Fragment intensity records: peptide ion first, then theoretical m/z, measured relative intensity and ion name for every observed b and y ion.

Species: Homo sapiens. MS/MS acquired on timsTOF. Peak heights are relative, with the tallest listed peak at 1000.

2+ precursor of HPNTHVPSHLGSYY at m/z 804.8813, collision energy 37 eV
235.119[1000](b2) 602.282[793](y5) 686.337[783](b6) 739.341[728](y6) 783.390[402](b7) 923.426[576](y8) 1007.481[837](b9)

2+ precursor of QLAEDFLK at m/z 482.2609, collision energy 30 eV
242.150[207](b2) 260.197[225](y2) 313.187[440](b3) 407.265[356](y3) 442.230[120](b4) 522.292[319](y4) 557.257[301](b5) 651.335[1000](y5)
704.325[191](b6) 722.372[775](y6) 817.409[202](b7) 835.456[264](y7)

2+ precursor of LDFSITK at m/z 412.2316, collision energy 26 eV
229.118[534](b2) 248.160[658](y2) 361.245[360](y3) 448.277[621](y4) 463.219[416](b4) 595.345[571](y5) 710.372[1000](y6)

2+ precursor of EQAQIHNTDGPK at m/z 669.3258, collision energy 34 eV
301.187[837](y3) 457.204[292](b4) 570.288[680](b5) 631.305[1000](y6) 768.363[483](y7) 821.390[337](b7) 881.448[399](y8) 1009.506[528](y9)
1037.465[208](b9) 1080.543[264](y10)

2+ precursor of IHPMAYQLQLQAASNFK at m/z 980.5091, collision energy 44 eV
251.150[1000](b2) 495.256[310](y4) 550.281[341](b5) 637.330[611](y6) 765.389[405](y7) 841.403[524](b7) 878.473[580](y8) 1006.532[595](y9)
1247.674[468](y11)

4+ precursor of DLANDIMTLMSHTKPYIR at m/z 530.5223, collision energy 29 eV
229.118[374](b2) 300.155[515](b3) 414.198[423](b4) 451.266[380](y3) 457.764[896](y7²⁺) 529.225[282](b5) 548.319[344](y4) 566.800[681](y9²⁺)
623.342[448](y10²⁺) 642.309[288](b6) 673.866[754](y11²⁺) 676.414[472](y5) 739.386[589](y12²⁺) 777.462[853](y6) 795.928[344](y13²⁺) 853.442[626](y14²⁺)
914.521[282](y7) 916.440[742](b16²⁺) 1001.553[411](y8) 1132.593[1000](y9) 1477.765[166](y12)

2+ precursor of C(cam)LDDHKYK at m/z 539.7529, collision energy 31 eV
274.122[848](b2) 310.176[440](y2) 438.271[432](y3) 504.176[208](b4) 575.330[1000](y4) 641.235[752](b5) 690.357[816](y5) 769.330[432](b6)
805.384[728](y6) 918.468[296](y7) 932.393[248](b7)

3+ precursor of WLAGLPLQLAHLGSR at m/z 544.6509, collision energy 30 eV
300.171[630](b2) 319.172[676](y3) 428.229[457](b4) 441.251[1000](y8²⁺) 546.320[954](y10²⁺) 569.315[335](y5) 640.353[225](y6) 666.891[584](y13²⁺)
723.433[653](y14²⁺) 753.437[214](y7) 879.509[249](b8) 881.495[543](y8) 994.579[376](y9) 1091.632[393](y10)

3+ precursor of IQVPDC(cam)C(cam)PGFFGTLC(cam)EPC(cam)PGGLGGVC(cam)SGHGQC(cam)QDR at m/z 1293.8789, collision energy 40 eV
242.150[1000](b2) 341.218[937](b3) 871.378[497](y17²⁺) 873.359[350](b7) 999.920[469](y19²⁺) 1064.441[497](y20²⁺) 1321.570[231](b11) 1504.139[287](y28²⁺)
1584.154[294](y29²⁺)

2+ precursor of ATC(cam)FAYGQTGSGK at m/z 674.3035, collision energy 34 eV
333.123[557](b3) 348.188[773](y4) 449.235[866](y5) 551.228[804](b5) 634.315[887](y7) 714.292[629](b6) 771.313[938](b7) 797.379[742](y8)
868.416[732](y9) 899.372[691](b8) 1015.484[866](y10) 1175.515[1000](y11)

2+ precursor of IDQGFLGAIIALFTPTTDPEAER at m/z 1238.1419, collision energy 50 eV
601.294[802](y5) 674.351[1000](b6) 1015.469[622](y9) 1099.615[333](b11) 1116.517[541](y10)

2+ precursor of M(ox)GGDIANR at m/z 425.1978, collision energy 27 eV
289.162[188](y2) 360.199[1000](y3) 377.113[174](b4) 473.283[375](y4) 490.197[243](b5) 588.310[204](y5) 645.331[382](y6) 702.353[464](y7)

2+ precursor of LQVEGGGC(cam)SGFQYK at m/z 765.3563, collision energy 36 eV
242.150[1000](b2) 310.176[490](y2) 341.218[589](b3) 438.235[465](y3) 470.261[396](b4) 527.282[342](b5) 585.303[436](y4) 642.325[322](y5)
729.357[238](y6) 946.409[178](y8) 1003.430[772](y9) 1060.452[332](y10) 1189.494[366](y11) 1288.563[460](y12) 1383.600[361](b13)

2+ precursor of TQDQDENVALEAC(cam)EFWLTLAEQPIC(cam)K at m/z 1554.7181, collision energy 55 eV
517.280[714](y4) 588.226[268](b5) 645.339[786](y5) 774.381[295](y6) 831.312[303](b7) 845.419[706](y7) 930.380[581](b8) 1059.550[268](y9)
1114.501[1000](b10) 1172.634[312](y10) 1243.544[259](b11) 1358.714[616](y11)